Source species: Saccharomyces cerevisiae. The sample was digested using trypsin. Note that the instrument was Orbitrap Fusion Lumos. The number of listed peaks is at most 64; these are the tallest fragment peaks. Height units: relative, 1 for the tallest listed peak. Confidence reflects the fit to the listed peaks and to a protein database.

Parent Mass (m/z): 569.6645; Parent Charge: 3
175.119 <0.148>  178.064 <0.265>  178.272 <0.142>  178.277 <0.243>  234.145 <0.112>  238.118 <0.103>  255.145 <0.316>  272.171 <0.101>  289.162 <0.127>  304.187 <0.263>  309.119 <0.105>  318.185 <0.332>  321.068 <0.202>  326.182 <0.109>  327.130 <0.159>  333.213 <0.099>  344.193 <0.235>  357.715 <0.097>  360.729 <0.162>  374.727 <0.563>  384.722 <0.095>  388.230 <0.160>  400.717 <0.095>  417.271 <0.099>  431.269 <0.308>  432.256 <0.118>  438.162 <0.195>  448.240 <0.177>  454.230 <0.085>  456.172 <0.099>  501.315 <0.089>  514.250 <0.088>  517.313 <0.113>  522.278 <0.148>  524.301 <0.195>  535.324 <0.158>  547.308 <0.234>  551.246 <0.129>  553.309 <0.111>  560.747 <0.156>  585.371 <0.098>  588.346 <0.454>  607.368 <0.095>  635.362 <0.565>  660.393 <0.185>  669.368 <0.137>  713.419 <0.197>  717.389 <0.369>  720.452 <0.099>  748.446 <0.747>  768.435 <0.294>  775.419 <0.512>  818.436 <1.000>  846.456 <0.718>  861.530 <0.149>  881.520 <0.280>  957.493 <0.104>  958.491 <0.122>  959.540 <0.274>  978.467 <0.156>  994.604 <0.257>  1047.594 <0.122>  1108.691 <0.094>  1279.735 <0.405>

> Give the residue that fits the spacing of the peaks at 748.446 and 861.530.
Between the peaks lies a gap of 113.084, matching leucine or isoleucine (L/I), for which the residue mass is 113.084.

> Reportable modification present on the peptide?
Nope.

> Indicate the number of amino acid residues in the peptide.
15 residues.

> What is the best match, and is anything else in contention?
1) HREVILLADLVDVSK	very strong, 99%

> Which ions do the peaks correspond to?
234.15,y2
318.19,b5²⁺
333.21,y3
374.73,b6²⁺
431.27,b7²⁺
448.24,y4
522.28,b4
524.30,b9²⁺
547.31,y5
607.37,a5
635.36,b5
660.39,y6
720.45,a6
748.45,b6
775.42,y7
846.46,y8
861.53,b7
959.54,y9
1047.59,b9

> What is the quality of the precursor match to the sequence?
Computed m/z 569.6648, giving -0.6 ppm error.

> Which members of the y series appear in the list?
y2, y3, y4, y5, y6, y7, y8 and y9.

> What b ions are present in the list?
b4, b5, b6, b7 and b9.